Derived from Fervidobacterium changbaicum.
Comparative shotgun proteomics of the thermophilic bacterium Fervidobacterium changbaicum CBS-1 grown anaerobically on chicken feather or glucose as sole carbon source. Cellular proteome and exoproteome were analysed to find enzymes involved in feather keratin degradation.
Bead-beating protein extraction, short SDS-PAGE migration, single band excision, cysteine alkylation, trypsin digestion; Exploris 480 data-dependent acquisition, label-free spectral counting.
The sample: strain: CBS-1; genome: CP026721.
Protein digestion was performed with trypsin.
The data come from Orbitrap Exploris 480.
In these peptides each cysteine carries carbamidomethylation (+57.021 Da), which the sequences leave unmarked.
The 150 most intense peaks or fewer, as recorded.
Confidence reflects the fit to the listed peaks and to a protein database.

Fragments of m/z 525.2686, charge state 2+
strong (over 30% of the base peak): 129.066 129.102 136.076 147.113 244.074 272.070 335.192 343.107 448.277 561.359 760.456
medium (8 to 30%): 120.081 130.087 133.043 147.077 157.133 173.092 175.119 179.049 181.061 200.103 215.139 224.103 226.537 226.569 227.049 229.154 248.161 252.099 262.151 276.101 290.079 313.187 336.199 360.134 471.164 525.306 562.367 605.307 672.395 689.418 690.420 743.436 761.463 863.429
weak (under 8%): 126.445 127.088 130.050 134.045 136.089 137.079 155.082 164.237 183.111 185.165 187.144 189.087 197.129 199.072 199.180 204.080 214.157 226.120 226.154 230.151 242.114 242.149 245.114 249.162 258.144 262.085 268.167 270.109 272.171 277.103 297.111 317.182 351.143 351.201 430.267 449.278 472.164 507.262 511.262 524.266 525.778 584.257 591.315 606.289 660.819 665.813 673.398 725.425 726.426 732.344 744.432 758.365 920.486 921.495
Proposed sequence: ECAQLLSTK, almost certain
Mods: only the fixed ones
Elemental formula: C43H76N12O16S
Precursor error: +0.3 ppm
Intensity explained: 54%
Bonds covered: 8 of 8
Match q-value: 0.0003
Species: Fervidobacterium changbaicum
Observed mass: 1048.523 Da
Residues whose order the peaks leave open: none
Peak identities: 129.10 (y1-H2O), 130.09 (y1-NH3), 133.04 (Imm-C(cam)), 147.11 (y1), 189.09 (int. ST), 200.10 (int. AQ), 230.15 (y2-H2O), 242.15 (int. QL), 248.16 (y2), 249.16 (y2 M+1), 262.09 (a2), 272.07 (b2-H2O), 290.08 (b2), 313.19 (int. AQL), 317.18 (y3-H2O), 335.19 (y3), 343.11 (b3-H2O), 360.13 (int. CAQ), 430.27 (y4-H2O), 448.28 (y4), 449.28 (y4 M+1), 471.16 (b4-H2O), 472.16 (b4-H2O M+1), 561.36 (y5), 562.37 (y5 M+1), 672.40 (y6-NH3), 673.40 (y6-NH3 M+1), 689.42 (y6), 690.42 (y6 M+1), 743.44 (y7-NH3), 760.46 (y7), 761.46 (y7 M+1), 920.49 (y8), 921.50 (y8 M+1)